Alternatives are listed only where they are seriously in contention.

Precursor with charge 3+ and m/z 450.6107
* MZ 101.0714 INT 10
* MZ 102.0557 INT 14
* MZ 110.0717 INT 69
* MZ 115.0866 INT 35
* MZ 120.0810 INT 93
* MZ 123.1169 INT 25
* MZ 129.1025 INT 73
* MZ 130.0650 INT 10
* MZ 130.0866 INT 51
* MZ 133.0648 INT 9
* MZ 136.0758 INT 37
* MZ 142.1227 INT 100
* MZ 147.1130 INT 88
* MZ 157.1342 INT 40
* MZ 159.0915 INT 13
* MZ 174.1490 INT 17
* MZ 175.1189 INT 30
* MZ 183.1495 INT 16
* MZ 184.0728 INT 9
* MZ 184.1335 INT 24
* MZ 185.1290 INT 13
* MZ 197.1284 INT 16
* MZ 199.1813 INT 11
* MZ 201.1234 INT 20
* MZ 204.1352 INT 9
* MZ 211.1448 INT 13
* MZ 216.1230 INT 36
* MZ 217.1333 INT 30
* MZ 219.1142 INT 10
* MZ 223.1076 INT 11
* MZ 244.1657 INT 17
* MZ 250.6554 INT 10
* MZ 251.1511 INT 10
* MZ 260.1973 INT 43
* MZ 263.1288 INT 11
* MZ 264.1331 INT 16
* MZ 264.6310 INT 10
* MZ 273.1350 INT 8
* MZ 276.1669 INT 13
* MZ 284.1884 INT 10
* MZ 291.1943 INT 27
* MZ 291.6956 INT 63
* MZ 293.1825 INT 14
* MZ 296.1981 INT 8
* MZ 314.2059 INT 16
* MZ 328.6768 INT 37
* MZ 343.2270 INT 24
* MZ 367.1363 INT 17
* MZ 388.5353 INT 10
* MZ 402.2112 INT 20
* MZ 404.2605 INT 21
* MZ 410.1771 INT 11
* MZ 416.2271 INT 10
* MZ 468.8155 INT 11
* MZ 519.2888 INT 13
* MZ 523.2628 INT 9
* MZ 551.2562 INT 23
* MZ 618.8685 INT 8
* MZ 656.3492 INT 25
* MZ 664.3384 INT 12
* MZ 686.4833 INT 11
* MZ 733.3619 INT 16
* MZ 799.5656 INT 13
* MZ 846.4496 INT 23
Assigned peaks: 147.1130 -> y1 | 260.1973 -> y2 | 686.4833 -> y6 | 799.5656 -> y7 | 468.8155 -> y8++ | 618.8685 -> y11++ | 185.1290 -> b2 | 551.2562 -> b5 | 664.3384 -> b6 | 129.1025 -> y1-H2O | 130.0866 -> y1-NH3 | 846.4496 -> b8-H2O | 157.1342 -> a2 | 523.2628 -> a5 | 296.1981 -> int LLS-H2O | 314.2059 -> int LLS | 367.1363 -> int DNH | 110.0717 -> imm(H)
Suggested sequence: LADNHLLSIIIK [near certain]
PTMs: none; Chemical formula: C62H108N16O17; Calculated mass: 1348.8078 Da; Precursor mass error: +1.8 ppm; Intensity explained: 35%; Bonds covered: 7 of 11; From protein: Cadmium-inducible lysosomal protein CDR-5 (hrg-2, G5EGC7); Residues: 138-149; Organism: Caenorhabditis elegans; Observed mass: 1348.810 Da; Order not shown by the fragments: D3-N4, L7-I10

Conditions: Species listed for the study: Caenorhabditis elegans and Homo sapiens. Protease: trypsin. Recorded with HCD fragmentation (instrument: Q Exactive HF).